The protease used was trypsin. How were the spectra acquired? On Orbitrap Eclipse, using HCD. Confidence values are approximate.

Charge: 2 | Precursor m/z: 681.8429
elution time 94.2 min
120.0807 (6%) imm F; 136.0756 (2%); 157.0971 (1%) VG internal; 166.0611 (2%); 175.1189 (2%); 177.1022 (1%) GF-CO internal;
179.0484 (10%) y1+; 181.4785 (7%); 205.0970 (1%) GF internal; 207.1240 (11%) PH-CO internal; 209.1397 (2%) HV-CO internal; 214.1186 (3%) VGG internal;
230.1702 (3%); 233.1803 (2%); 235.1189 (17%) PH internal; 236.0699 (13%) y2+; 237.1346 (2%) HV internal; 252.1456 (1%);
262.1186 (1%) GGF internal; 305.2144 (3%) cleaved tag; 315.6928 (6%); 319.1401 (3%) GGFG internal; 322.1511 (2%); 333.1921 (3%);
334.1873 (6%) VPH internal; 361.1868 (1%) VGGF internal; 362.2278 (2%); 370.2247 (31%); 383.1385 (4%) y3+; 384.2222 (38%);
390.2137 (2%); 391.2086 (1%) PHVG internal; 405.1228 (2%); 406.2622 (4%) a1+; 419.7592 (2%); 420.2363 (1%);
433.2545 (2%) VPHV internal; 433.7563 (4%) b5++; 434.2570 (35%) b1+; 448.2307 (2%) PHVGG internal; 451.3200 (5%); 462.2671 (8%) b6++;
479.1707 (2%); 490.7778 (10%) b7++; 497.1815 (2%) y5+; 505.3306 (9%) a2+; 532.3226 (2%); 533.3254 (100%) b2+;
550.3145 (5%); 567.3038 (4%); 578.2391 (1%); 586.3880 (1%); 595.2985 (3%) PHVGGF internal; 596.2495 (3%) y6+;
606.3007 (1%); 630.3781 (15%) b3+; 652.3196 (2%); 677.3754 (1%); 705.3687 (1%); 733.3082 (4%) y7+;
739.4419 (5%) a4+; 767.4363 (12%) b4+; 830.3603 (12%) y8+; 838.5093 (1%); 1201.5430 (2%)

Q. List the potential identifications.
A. [+304.2071]-EVPHVGGFGC[+57.0215] - high, 99%

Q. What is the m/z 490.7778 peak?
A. The peak at m/z 490.7778 is the ion b7++, which here means the first 7 residues (EVPHVGG), charge 2+.

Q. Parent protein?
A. Calcium-transporting ATPase (Atp2b3, Q0VF55, Mus musculus), residues 20 to 29.

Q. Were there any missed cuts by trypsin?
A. No.

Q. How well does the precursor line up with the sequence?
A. The computed m/z is 681.8434; the error is therefore -0.7 ppm.